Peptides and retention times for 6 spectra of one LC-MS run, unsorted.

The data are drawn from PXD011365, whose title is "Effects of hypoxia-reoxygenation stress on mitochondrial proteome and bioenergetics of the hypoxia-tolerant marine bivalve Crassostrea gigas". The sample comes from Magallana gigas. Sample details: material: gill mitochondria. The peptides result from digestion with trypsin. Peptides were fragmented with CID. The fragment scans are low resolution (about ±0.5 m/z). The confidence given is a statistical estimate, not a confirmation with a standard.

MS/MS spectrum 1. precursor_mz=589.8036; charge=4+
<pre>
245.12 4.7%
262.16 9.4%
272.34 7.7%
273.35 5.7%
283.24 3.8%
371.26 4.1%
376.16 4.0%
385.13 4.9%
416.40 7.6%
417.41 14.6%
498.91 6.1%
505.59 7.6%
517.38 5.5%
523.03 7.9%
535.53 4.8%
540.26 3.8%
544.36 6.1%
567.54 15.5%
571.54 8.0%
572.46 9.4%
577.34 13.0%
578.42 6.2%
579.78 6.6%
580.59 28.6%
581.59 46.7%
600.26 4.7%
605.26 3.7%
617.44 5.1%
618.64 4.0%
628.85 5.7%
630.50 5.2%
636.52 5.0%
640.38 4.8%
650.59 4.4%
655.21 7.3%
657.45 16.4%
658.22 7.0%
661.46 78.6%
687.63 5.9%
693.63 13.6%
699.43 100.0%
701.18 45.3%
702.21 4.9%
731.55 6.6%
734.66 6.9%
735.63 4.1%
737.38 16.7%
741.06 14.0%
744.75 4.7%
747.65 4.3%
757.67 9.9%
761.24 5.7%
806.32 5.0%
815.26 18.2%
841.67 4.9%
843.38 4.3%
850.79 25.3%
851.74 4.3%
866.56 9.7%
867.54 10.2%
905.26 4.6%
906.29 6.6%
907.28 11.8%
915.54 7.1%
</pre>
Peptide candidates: {"FNNPAIADLSDENRPNKLAEK": 0.99}
Fragment assignments:
245.12	b2-NH3
262.16	b2
376.16	b3
544.36	b5
567.54	y15 3+
657.45	y11 2+ or b6
661.46	y18 3+
699.43	y19 3+
701.18	y12 2+ or b13 2+
737.38	y20 3+ or b20 3+
757.67	y13 2+
815.26	y14 2+
843.38	b8
850.79	y15 2+
907.28	y16 2+
RT: 43.4 min

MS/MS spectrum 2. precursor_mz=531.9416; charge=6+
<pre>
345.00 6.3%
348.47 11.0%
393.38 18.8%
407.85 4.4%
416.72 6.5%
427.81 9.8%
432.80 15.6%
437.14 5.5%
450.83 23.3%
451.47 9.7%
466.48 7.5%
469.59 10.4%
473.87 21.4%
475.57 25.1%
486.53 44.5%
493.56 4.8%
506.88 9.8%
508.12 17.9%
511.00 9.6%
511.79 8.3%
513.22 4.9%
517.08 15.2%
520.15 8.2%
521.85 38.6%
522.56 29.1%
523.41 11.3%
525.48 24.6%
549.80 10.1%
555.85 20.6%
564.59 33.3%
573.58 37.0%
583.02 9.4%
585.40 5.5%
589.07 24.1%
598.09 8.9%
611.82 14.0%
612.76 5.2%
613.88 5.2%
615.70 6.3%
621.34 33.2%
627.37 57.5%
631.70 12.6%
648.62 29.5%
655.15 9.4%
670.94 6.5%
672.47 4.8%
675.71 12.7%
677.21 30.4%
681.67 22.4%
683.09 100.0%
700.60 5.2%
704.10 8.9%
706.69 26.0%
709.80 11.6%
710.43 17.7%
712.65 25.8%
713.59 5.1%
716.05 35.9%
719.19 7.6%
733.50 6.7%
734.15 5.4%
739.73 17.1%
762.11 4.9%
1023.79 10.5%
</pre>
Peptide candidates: {"NSHRVTHLSLYDVMHTPGVAADLSHISTK": 0.99}
Fragment assignments:
348.47	b6 2+
393.38	y7 2+
416.72	b7 2+
450.83	y8 2+
466.48	y14 3+
486.53	y9 2+
517.08	b9 2+
521.85	y10 2+
555.85	y16 3+
573.58	b10 2+
585.40	y5
627.37	y18 3+
648.62	y13 2+
672.47	y6
681.67	y19 3+
683.09	b18 3+
712.65	b12 2+
716.05	b19 3+
719.19	y20 3+
762.11	b13 2+
1023.79	b18 2+
RT: 59.9 min

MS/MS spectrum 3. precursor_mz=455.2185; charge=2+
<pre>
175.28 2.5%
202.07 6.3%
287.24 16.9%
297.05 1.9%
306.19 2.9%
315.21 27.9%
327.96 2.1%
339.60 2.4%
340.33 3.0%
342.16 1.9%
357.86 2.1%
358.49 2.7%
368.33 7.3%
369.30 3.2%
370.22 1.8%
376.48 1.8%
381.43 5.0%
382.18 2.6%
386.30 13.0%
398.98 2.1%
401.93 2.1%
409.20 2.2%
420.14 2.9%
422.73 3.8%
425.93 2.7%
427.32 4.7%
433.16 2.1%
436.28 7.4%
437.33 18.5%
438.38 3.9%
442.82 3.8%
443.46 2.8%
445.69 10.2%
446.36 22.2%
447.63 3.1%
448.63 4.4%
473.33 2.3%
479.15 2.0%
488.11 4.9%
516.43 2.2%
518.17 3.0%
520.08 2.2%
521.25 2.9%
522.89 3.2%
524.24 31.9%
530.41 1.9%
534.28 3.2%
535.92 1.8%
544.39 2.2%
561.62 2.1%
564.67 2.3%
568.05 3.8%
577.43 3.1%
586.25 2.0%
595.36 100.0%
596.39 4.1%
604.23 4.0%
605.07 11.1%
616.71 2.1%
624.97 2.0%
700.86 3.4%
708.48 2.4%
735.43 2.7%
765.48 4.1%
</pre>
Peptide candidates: {"SGGIASMMR": 0.99}
Fragment assignments:
175.28	y1
202.07	b3
287.24	a4
306.19	y2
315.21	b4
368.33	b5-H2O
386.30	b5
437.33	y3
438.38	y3 M+1
446.36	parent-H2O 2+
473.33	b6
524.24	y4
595.36	y5
596.39	y5 M+1
708.48	y6
735.43	b8
765.48	y7
RT: 32.8 min

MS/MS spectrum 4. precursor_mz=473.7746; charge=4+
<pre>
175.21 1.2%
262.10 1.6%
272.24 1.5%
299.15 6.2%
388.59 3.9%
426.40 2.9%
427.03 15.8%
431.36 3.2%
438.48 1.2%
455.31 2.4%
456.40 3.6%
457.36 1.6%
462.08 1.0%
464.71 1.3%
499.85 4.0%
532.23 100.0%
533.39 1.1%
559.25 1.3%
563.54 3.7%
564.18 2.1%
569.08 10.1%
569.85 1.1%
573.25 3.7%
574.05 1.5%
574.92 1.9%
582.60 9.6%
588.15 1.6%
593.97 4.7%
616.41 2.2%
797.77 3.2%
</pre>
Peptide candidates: {"IGQPGYIPTKLDILHAR": 0.99}
Fragment assignments:
299.15	b3
388.59	y10 3+
426.40	y11 3+
455.31	b9-H2O 2+
499.85	y13 3+
532.23	y14 3+
569.08	y15-H2O 3+ or y15-NH3 3+
582.60	y10 2+
593.97	y16 3+
616.41	b6
797.77	y14 2+
RT: 54.1 min

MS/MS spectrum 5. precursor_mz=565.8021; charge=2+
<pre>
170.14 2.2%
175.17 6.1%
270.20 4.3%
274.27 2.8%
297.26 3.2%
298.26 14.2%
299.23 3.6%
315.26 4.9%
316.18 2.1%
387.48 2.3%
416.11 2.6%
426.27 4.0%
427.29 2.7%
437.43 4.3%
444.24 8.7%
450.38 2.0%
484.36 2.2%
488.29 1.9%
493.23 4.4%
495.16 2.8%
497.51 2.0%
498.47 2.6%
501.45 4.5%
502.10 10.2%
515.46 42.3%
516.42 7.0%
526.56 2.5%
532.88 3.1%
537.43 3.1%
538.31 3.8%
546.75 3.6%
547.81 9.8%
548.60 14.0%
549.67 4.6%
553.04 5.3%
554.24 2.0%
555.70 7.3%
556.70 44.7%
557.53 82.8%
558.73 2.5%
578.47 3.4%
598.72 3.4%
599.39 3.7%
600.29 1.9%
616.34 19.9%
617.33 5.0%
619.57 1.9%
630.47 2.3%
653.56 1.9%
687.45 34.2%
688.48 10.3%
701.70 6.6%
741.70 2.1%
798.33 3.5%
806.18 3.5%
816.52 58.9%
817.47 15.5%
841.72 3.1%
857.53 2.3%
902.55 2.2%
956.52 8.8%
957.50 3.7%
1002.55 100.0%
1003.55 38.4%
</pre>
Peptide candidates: {"KWEGDQLVR": 0.99}
Fragment assignments:
175.17	y1
274.27	y2
297.26	b2-H2O
298.26	b2-NH3
315.26	b2
387.48	y3
426.27	b3-H2O
444.24	b3
484.36	b4-NH3
501.45	b4
502.10	y8 2+
515.46	y4
516.42	y4 M+1
556.70	parent-H2O 2+
599.39	b5-NH3
600.29	b5-NH3 M+1
616.34	b5
617.33	b5 M+1
630.47	y5
687.45	y6
688.48	y6 M+1
816.52	y7
817.47	y7 M+1
857.53	b7
956.52	b8
957.50	b8 M+1
1002.55	y8
1003.55	y8 M+1
RT: 29.2 min

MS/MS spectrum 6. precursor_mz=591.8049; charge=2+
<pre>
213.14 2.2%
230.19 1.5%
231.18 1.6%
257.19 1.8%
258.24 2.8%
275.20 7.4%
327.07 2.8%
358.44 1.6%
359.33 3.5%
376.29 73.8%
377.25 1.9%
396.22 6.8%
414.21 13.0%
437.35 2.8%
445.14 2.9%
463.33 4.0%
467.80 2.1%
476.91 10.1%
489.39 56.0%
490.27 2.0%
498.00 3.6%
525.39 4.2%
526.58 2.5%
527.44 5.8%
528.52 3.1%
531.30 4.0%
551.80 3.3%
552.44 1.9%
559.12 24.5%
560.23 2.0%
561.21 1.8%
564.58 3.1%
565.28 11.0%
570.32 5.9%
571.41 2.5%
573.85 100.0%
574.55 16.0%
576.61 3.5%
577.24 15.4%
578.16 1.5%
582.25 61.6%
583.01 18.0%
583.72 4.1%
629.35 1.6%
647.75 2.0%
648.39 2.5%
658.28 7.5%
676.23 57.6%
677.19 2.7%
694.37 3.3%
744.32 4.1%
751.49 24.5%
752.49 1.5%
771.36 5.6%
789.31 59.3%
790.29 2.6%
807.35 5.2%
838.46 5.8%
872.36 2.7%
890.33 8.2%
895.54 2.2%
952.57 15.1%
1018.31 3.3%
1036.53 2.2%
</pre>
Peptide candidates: {"ETGGSYVITQK": 0.99}
Fragment assignments:
213.14	b2-H2O
231.18	b2
257.19	y2-H2O
258.24	y2-NH3
275.20	y2
359.33	y3-NH3
376.29	y3
377.25	y3 M+1
414.21	b5-H2O
476.91	y9 2+
489.39	y4
490.27	y4 M+1
527.44	y10 2+
570.32	y5-H2O
577.24	b6-H2O
578.16	b6-H2O M+1
694.37	b7
751.49	y6
752.49	y6 M+1
807.35	b8
838.46	y7
890.33	b9-H2O
895.54	y8
952.57	y9
RT: 23.7 min